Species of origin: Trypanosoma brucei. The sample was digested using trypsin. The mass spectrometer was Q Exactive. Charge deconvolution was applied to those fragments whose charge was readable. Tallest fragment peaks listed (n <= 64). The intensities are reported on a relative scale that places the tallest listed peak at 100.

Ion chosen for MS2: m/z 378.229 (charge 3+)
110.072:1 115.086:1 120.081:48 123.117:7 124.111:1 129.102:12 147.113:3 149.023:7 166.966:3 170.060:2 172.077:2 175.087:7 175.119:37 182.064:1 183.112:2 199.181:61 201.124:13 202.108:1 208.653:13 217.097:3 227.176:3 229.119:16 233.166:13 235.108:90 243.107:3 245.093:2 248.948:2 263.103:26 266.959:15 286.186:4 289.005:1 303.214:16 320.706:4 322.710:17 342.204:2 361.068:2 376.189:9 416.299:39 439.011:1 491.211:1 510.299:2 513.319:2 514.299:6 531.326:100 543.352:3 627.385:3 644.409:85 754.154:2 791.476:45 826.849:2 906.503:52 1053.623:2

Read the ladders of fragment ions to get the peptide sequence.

From precursor m/z 378.229 and charge 3+, the neutral mass comes to 1131.665 Da.

y series, C-terminal residue first, counted from water plus a proton (19.018):
y1 175.119: +156.101 = R
y2 303.214: +128.095 = K
y3 416.299: +113.085 = L/I
y4 531.326: +115.027 = D
y5 644.409: +113.083 = L/I
y6 791.476: +147.067 = F
y7 906.503: +115.027 = D
Going from the last y ion to the whole peptide (MH+): 226.17 = perhaps L/I + L/I

b ladder, read from the N-terminal end, beginning with a proton (1.007):
b2 227.176: +226.169 = perhaps L/I + L/I
b3 342.204: +115.028 = D

Reading, N- to C-terminus: <gap 226.169>DFLDLKR (unresolved stretches are given as masses). Read L as L or I.

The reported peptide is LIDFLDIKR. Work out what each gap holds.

The gap of 226.169 is LI, calculated 226.168.
Its calculated mass is 1131.665 Da, and the precursor gives 1131.665.

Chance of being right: 0.99
Annotated peaks:
m/z 175.12: y1
m/z 303.21: y2
m/z 416.30: y3
m/z 208.65: y3 2+
m/z 531.33: y4
m/z 644.41: y5
m/z 322.71: y5 2+
m/z 791.48: y6
m/z 906.50: y7
m/z 510.30: y8 2+
m/z 227.18: b2
m/z 342.20: b3
m/z 286.19: y2-NH3
m/z 513.32: y4-H2O
m/z 514.30: y4-NH3
m/z 627.39: y5-NH3
m/z 199.18: a2
m/z 201.12: internal-ID-CO
m/z 229.12: internal-ID
m/z 235.11: internal-DF-CO
m/z 263.10: internal-DF
m/z 376.19: internal-IDF
m/z 491.21: internal-DFLD
m/z 120.08: immonium F